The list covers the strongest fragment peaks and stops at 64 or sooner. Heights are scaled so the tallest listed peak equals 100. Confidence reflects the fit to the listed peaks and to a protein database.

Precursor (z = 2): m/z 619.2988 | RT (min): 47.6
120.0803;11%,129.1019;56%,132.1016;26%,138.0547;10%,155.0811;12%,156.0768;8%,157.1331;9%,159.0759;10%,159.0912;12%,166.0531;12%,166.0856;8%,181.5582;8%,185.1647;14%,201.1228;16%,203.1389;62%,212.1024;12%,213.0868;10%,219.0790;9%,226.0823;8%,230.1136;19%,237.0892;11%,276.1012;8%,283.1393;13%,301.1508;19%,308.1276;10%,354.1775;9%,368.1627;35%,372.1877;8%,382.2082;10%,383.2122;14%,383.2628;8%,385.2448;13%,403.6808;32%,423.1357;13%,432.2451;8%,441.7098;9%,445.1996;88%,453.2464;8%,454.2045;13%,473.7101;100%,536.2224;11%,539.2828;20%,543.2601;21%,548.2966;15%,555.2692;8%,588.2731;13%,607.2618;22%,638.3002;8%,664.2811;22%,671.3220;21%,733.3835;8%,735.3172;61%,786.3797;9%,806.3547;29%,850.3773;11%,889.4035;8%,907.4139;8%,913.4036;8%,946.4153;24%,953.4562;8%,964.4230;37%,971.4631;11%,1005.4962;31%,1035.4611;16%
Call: AM(+15.99)GM(+15.99)LAGAATGAAL 99%
Modifications: oxidation on M2 and oxidation on M4; Chemical formula: C50H88N14O18S2; Monoisotopic mass: 1236.5842 Da; Explained intensity: 39%; Bond coverage: 11 of 13; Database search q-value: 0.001; Protein match: Pleckstrin homology domain-containing family B member 1 (PLEKHB1, Q9UF11); Location: 220-233; Taxon: Homo sapiens; Observed mass: 1236.583 Da; Residues whose order the peaks leave open: A1-M2, T10-G11
Fragment assignments:
120.0803;11% ?,129.1019;56% ?,132.1016;26% y1+,138.0547;10% ?,155.0811;12% b2-CH4SO+,156.0768;8% ?,157.1331;9% ?,159.0759;10% ?,159.0912;12% ?,166.0531;12% ?,166.0856;8% ?,181.5582;8% ?,185.1647;14% ?,201.1228;16% ?,203.1389;62% y2+,212.1024;12% b3-CH4SO+,213.0868;10% ?,219.0790;9% b2+,226.0823;8% ?,230.1136;19% int(ATG),237.0892;11% ?,276.1012;8% b3+,283.1393;13% ?,301.1508;19% int(GAAT),308.1276;10% ?,354.1775;9% ?,368.1627;35% ?,372.1877;8% ?,382.2082;10% ?,383.2122;14% ?,383.2628;8% ?,385.2448;13% ?,403.6808;32% ?,423.1357;13% b4+,432.2451;8% y5+,441.7098;9% ?,445.1996;88% ?,453.2464;8% ?,454.2045;13% ?,473.7101;100% ?,536.2224;11% b5+,539.2828;20% ?,543.2601;21% b6-CH4SO+,548.2966;15% ?,555.2692;8% ?,588.2731;13% ?,607.2618;22% b6+,638.3002;8% ?,664.2811;22% b7+,671.3220;21% b8-CH4SO+,733.3835;8% ?,735.3172;61% b8+,786.3797;9% ?,806.3547;29% b9+,850.3773;11% ?,889.4035;8% ?,907.4139;8% ?,913.4036;8% ?,946.4153;24% b11-H2O+,953.4562;8% ?,964.4230;37% b11+,971.4631;11% b12-CH4SO+,1005.4962;31% ?,1035.4611;16% b12+

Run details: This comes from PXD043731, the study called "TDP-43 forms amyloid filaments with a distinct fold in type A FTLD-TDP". Derived from Homo sapiens. Digestion: chymotrypsin. The spectra come from Orbitrap Eclipse, and fragmentation was by HCD.